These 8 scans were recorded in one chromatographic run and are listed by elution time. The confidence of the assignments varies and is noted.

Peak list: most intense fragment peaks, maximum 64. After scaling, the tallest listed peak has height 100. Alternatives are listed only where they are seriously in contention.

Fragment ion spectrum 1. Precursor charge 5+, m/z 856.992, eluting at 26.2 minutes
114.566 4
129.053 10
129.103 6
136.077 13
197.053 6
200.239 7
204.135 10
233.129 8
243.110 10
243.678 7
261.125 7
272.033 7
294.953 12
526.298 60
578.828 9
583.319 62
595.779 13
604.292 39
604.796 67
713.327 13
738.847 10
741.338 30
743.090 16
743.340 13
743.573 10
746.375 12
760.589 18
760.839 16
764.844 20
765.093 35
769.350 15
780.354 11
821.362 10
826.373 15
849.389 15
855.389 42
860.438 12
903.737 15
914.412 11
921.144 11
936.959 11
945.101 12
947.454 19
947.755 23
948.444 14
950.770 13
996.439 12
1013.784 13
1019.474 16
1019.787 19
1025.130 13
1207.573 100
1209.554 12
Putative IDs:
1) QPHGGQQKPSYGSGYQSHQGQQQSYNQSPYSNYGPPQGK isolated at M+1, probability 0.55
Annotation: 129.103: y(1)-H2O; 136.077: immonium Y; 204.135: y(2); 233.129: internal PY-CO; 243.110: internal NQ; 261.125: internal PY; 526.298: y(5); 583.319: y(6); 595.779: b(11)-H2O²⁺; 604.292: y(11)²⁺; 604.796: b(11)²⁺; 746.375: y(7); 860.438: y(8); 947.454: y(9); 1025.130: b(28)³⁺; 1207.573: y(11)

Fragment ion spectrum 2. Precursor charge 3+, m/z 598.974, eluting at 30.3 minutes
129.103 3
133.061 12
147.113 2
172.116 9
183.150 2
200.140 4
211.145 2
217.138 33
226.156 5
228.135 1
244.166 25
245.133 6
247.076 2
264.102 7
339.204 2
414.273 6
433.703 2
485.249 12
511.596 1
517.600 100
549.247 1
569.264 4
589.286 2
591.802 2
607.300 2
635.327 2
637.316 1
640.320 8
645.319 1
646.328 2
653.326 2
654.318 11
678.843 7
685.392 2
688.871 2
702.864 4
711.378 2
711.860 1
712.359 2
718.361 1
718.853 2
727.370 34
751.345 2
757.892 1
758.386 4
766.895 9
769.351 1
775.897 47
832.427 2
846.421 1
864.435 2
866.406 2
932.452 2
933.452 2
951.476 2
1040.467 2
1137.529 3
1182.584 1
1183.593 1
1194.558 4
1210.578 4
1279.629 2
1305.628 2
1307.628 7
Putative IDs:
1) MIPPSSPREDGVDGLPK, probability 0.99
Mods: none
Theoretical neutral mass: 1793.8982 Da
Bond coverage: 8 of 16
Residues the ladder does not order: M1-I2, S6-D10, G11-D13, G14-L15
Annotation: 129.103: y(1)-H2O; 147.113: y(1); 183.150: internal IP-CO; 211.145: internal IP; 217.138: a(2); 226.156: y(2)-H2O; 244.166: y(2); 245.133: b(2); 414.273: y(4); 485.249: y(14)³⁺; 517.600: y(15)³⁺; 635.327: y(12)²⁺; 678.843: y(13)²⁺; 685.392: y(7); 718.361: y(14)-H2O²⁺; 718.853: y(14)-NH3²⁺; 727.370: y(14)²⁺; 766.895: y(15)-H2O²⁺; 775.897: y(15)²⁺

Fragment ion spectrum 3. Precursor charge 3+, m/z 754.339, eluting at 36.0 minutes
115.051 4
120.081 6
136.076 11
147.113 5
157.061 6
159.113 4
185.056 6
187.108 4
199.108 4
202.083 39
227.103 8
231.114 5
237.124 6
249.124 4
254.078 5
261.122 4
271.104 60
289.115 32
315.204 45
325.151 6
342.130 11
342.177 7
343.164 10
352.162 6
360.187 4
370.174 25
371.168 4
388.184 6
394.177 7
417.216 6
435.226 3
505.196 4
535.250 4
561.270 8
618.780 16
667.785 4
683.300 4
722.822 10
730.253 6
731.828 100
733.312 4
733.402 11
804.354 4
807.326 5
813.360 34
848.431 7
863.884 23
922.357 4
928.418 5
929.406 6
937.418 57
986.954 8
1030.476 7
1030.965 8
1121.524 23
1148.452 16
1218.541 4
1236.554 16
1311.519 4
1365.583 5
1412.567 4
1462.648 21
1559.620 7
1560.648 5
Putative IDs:
1) SNSVFTYPEN(deam)GTDDFRDPAK, probability 0.99
Mods: deamidation on N10
Theoretical neutral mass: 2259.9920 Da
Bond coverage: 13 of 19
Residues the ladder does not order: S1-N2, G11-D13, F15-D17, P18-A19
Annotation: 120.081: immonium F; 136.076: immonium Y; 147.113: y(1); 159.113: internal SV-CO; 185.056: b(2)-NH3; 187.108: internal SV; 199.108: internal PE-CO; 202.083: b(2); 227.103: internal PE; 231.114: internal FT-H2O; 249.124: internal FT; 261.122: a(3); 271.104: b(3)-H2O; 289.115: b(3); 315.204: y(3); 342.130: internal PEN(deam); 360.187: a(4); 370.174: b(4)-H2O; 388.184: b(4); 435.226: internal SVFT; 505.196: internal YPEN(deam); 535.250: b(5); 561.270: y(10)²⁺; 618.780: y(11)²⁺; 683.300: y(12)²⁺; 722.822: y(13)-H2O²⁺; 731.828: y(13)²⁺; 733.402: y(6); 804.354: y(14)-H2O²⁺; 813.360: y(14)²⁺; 848.431: y(7); 863.884: y(15)²⁺; 928.418: y(16)-H2O²⁺; 937.418: y(16)²⁺; 986.954: y(17)²⁺; 1030.476: y(18)²⁺; 1121.524: y(10); 1218.541: y(11)-H2O; 1236.554: y(11); 1462.648: y(13)

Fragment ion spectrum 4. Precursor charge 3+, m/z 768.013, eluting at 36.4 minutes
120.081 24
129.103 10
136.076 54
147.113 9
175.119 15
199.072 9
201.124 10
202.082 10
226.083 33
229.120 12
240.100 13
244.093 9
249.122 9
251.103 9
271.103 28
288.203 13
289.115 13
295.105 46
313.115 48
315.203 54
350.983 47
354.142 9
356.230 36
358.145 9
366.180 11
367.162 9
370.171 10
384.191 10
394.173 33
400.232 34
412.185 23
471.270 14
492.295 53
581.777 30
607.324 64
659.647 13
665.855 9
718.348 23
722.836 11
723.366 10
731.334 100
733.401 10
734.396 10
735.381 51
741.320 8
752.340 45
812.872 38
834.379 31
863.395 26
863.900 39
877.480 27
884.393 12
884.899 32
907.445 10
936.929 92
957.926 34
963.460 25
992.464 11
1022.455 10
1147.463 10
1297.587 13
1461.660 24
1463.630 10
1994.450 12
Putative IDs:
1) (ac)-SNSVFTYPENGTDDFRDPAK, probability 0.90
Mods: acetylation on the N-terminus
Theoretical neutral mass: 2301.0186 Da
Bond coverage: 9 of 19
Residues the ladder does not order: S1-N2, S3-V4, P8-T12, F15-D17, P18-A19
Annotation: 120.081: immonium F; 129.103: y(1)-H2O; 136.076: immonium Y; 147.113: y(1); 201.124: y(2)-NH3; 226.083: b(2)-H2O; 244.093: b(2); 313.115: b(3)-H2O; 315.203: y(3); 412.185: b(4)-H2O; 731.334: y(13)²⁺; 733.401: y(6); 812.872: y(14)²⁺; 863.395: y(15)²⁺; 863.900: y(15)²⁺ iso1; 936.929: y(16)²⁺; 963.460: y(8); 1461.660: y(13)

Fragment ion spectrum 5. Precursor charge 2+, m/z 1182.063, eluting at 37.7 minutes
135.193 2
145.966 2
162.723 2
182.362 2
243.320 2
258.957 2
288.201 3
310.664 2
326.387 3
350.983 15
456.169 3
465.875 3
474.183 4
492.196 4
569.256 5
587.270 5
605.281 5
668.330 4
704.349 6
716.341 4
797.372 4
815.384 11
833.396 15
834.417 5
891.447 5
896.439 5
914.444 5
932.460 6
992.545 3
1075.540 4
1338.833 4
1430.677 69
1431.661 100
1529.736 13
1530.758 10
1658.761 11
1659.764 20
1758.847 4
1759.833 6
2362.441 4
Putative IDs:
1) TSTSDLVEVPEEANGPGGGYDLR, probability 0.90
Mods: none
Theoretical neutral mass: 2362.0925 Da
Bond coverage: 8 of 22
Residues the ladder does not order: T1-D5, P10-N14, P16-D21, L22-R23
Annotation: 288.201: y(2); 474.183: b(5)-H2O; 492.196: b(5); 587.270: b(6)-H2O; 605.281: b(6); 704.349: b(7); 716.341: y(14)²⁺; 815.384: b(8)-H2O; 833.396: b(8); 834.417: y(8); 891.447: y(9); 914.444: b(9)-H2O; 932.460: b(9); 1431.661: y(14); 1659.764: y(16); 1758.847: y(17)

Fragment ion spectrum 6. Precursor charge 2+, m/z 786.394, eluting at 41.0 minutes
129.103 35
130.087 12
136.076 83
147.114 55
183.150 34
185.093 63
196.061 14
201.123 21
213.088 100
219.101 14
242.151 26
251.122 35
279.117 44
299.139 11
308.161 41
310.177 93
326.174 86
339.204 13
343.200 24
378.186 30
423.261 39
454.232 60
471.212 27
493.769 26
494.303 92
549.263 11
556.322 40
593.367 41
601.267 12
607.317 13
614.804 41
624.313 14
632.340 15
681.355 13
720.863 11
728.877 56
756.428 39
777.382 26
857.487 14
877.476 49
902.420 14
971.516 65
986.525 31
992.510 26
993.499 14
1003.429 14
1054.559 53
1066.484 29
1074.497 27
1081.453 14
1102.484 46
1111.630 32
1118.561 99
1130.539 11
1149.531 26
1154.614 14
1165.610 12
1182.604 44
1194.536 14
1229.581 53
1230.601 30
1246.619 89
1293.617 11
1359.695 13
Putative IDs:
1) DPLQM(ox)NTYVALYK, probability 0.99
Mods: oxidation on M5
Theoretical neutral mass: 1570.7701 Da
Bond coverage: 12 of 12
Residues the ladder does not order: none
Annotation: 129.103: y(1)-H2O; 130.087: y(1)-NH3; 136.076: immonium Y; 147.114: y(1); 185.093: a(2); 213.088: b(2); 242.151: internal LQ; 308.161: b(3)-H2O; 310.177: y(2); 326.174: b(3); 339.204: internal PLQ; 423.261: y(3); 454.232: b(4); 494.303: y(4); 593.367: y(5); 601.267: b(5); 614.804: y(10)-H2O²⁺; 728.877: y(12)²⁺; 756.428: y(6); 777.382: precursor-H2O²⁺; 857.487: y(7); 971.516: y(8); 1054.559: y(9)-CH4SO; 1118.561: y(9); 1149.531: b(10); 1229.581: y(10)-NH3; 1246.619: y(10); 1359.695: y(11)

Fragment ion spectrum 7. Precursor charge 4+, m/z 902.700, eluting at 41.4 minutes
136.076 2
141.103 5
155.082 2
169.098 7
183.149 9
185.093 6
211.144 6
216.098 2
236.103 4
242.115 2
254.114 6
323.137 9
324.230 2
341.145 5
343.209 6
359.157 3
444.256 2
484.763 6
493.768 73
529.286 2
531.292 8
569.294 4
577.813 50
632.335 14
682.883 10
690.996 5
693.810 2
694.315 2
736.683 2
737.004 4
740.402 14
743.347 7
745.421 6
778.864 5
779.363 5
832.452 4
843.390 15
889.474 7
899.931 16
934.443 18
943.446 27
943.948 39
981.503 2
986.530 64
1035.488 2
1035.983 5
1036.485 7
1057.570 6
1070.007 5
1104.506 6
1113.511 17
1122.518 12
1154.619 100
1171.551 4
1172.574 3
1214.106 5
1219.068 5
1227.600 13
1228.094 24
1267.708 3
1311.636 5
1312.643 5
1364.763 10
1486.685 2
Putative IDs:
1) TNSEDMKLQAHMVAEISPSSSPLPAPGSLTSTPAR, probability 0.99
Mods: none
Theoretical neutral mass: 3606.7658 Da
Bond coverage: 20 of 34
Residues the ladder does not order: T1-N2, S3-M12, P18-S19, P33-R35
Annotation: 141.103: internal PA-CO; 155.082: internal PG; 169.098: internal PA; 183.149: internal PL-CO; 185.093: internal SP; 211.144: internal PL; 216.098: b(2); 242.115: internal PGS; 343.209: y(3); 359.157: internal SPSS; 444.256: y(4); 484.763: y(10)-H2O²⁺; 493.768: y(10)²⁺; 529.286: y(11)²⁺; 531.292: y(5); 569.294: y(12)-NH3²⁺; 577.813: y(12)²⁺; 632.335: y(6); 682.883: y(14)²⁺; 693.810: b(12)²⁺; 694.315: b(12)²⁺ iso1; 743.347: b(13)²⁺; 745.421: y(7); 778.864: b(14)²⁺; 779.363: b(14)²⁺ iso1; 832.452: y(8); 843.390: b(15)²⁺; 889.474: y(9); 899.931: b(16)²⁺; 934.443: b(17)-H2O²⁺; 943.446: b(17)²⁺; 943.948: b(17)²⁺ iso1; 986.530: y(10); 1035.488: b(19)²⁺; 1035.983: b(19)²⁺ iso1; 1036.485: b(19)²⁺ iso2; 1057.570: y(11); 1070.007: b(20)-H2O²⁺; 1113.511: b(21)-H2O²⁺; 1122.518: b(21)²⁺; 1154.619: y(12); 1219.068: b(23)-NH3²⁺; 1227.600: b(23)²⁺; 1228.094: b(23)²⁺ iso1; 1267.708: y(13); 1311.636: b(25)²⁺; 1364.763: y(14)

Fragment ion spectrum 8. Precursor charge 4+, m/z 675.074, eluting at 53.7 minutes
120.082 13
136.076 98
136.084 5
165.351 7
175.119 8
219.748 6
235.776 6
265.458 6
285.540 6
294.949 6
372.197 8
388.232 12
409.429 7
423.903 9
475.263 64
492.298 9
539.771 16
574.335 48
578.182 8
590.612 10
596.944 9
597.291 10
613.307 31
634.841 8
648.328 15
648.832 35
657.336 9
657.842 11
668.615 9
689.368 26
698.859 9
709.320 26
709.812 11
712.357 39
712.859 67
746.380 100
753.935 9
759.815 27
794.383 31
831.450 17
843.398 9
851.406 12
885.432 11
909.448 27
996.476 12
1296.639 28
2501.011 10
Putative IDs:
1) N(deam)GLHRPVSTDFAQYNSYGDVSGGVR, probability 0.99
Mods: deamidation on N1
Theoretical neutral mass: 2696.2579 Da
Bond coverage: 13 of 24
Residues the ladder does not order: N1-D10, G22-V24
Annotation: 120.082: immonium F; 136.076: immonium Y; 175.119: y(1); 388.232: y(4); 475.263: y(5); 539.771: b(10)²⁺; 574.335: y(6); 596.944: b(16)³⁺; 613.307: b(11)²⁺; 648.832: b(12)²⁺; 689.368: y(7); 712.859: b(13)²⁺; 746.380: y(8); 794.383: b(14)²⁺; 851.406: b(15)²⁺; 909.448: y(9); 996.476: y(10); 1296.639: b(12)

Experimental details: The sample comes from Homo sapiens. The digesting enzyme was trypsin. Fragmented using HCD.